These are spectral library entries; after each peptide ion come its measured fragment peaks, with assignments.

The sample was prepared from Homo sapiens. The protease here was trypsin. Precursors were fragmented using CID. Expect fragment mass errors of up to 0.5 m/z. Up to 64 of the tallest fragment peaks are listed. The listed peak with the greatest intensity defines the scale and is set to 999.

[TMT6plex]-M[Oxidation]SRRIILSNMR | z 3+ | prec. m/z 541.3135
270.13 22
358.24 28
376.31 506
377.28 67
393.88 94
416.25 36
422.40 19
423.55 45
424.41 32
447.43 21
450.32 21
451.32 18
458.30 93
459.36 18
465.38 29
474.38 66
487.92 19
489.37 150 y4-H2O
490.35 29 y4-H2O iso1
492.88 315 b6-H2O^2 or y8-H2O^2
493.85 21
501.89 181 y8^2 or b6^2
505.89 47
506.60 29
507.32 845 y4
508.27 210 y4 iso1
509.23 52
511.34 24
514.80 20
522.66 33
523.33 97
524.25 36
526.43 22
529.52 61
532.02 79
532.85 26
535.35 160 precursor-H2O^3
548.62 26
549.48 855 b7-H2O^2
550.32 87
557.62 49
558.46 883 b7^2
559.31 88
560.44 31
567.43 518
568.35 51
588.44 23
600.92 20
602.27 26
614.90 49
620.40 42
623.06 45
624.00 999
624.86 132
675.54 21
707.39 25
715.39 54
733.42 17 y6
786.45 52
787.35 22
846.43 33 y7
984.48 138 y8-H2O or b6-H2O
985.47 58
1002.50 29
Certainty: 0.95

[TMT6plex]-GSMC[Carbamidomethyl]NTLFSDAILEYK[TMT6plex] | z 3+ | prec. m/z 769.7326
376.34 304 y1
505.37 85 b3
539.37 463 y2
540.33 99 y2 iso1
548.35 122
549.44 59
570.87 101 b8^2
605.32 211 b9-H2O^2
606.17 59
662.96 72 b10-H2O^2
664.26 90
667.65 78
668.39 320 y3
669.35 90 y3 iso1
671.80 119 b10^2
691.01 83
693.60 58
698.38 93 b11-H2O^2
704.53 61
706.51 123
707.46 999 b11^2
708.49 105
736.52 97
740.16 62
746.27 66
748.52 78
749.59 81
751.37 87 a5
752.48 80
753.35 77
754.04 76
754.92 128 b12-H2O^2
756.13 99
757.44 139
758.23 715
759.24 84
761.08 84
781.46 198 y4
782.42 94 y4 iso1
792.63 141
811.41 60 b13-H2O^2
820.49 673 b13^2
821.36 105
843.24 520
844.04 186
846.09 102
862.84 325
863.68 64
871.40 79
873.61 71
882.63 83
885.07 468 b14^2
885.92 140
887.78 72
900.19 119
901.13 69
903.44 57
920.46 147
957.78 98
966.58 342 b15^2
993.44 128 b7
994.40 66 b7 iso1
995.74 102
1140.52 110 b8
Certainty: 0.99